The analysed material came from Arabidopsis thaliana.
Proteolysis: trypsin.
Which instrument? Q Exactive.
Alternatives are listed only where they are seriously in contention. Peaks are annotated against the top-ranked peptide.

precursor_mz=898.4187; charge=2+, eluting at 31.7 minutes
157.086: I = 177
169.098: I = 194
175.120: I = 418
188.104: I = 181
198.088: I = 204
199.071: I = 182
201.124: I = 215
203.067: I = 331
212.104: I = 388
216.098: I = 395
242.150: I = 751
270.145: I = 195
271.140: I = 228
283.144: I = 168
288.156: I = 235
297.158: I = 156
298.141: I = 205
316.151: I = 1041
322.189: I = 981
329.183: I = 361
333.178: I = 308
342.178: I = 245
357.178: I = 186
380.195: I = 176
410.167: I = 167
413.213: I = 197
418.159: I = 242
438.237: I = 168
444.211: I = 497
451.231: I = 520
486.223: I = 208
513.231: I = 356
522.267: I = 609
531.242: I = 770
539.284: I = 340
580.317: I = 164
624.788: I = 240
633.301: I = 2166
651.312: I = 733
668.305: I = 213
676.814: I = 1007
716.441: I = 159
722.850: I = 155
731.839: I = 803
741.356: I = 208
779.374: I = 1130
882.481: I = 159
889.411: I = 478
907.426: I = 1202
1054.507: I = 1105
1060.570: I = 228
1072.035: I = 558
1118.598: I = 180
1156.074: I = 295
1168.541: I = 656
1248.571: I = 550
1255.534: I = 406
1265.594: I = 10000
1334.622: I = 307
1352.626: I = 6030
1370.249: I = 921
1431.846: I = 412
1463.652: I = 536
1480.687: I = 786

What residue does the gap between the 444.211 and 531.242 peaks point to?
With a residue mass of 87.032, serine (S) matches the gap of 87.031.

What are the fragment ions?
y1	175.120
internal-QS-28	188.104
internal-QS-18	198.088
b2	203.067
internal-PN	212.104
internal-QS	216.098
internal-IQ	242.150
a3	288.156
b3-18	298.141
b3	316.151
y2	322.189
internal-IQS	329.183
internal-DIQ	357.178
b4	444.211
y3	451.231
b5-18	513.231
y4	522.267
b5	531.242
y10-17^2	624.788
y10^2	633.301
y5	651.312
y11-17^2	668.305
y11^2	676.814
y12-18^2	731.839
y6	779.374
b8	889.411
y7	907.426
y8	1054.507
y9	1168.541
y10-17	1248.571
y10	1265.594
y11-18	1334.622
y11	1352.626
y12-17	1463.652
y12	1480.687

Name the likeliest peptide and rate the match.
SDIQSPNFQQEAEFR
Match probability: 0.99

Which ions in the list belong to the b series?
b2, b3, b4, b5 and b8.

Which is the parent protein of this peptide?
Probable ADP-ribosylation factor GTPase-activating protein AGD14 (AGD14, Q8RXE7), residues 232 to 246 (not unique: other genes encoding it, 5).

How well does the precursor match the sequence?
The calculated m/z comes out at 898.4159, for an error of +3.1 ppm.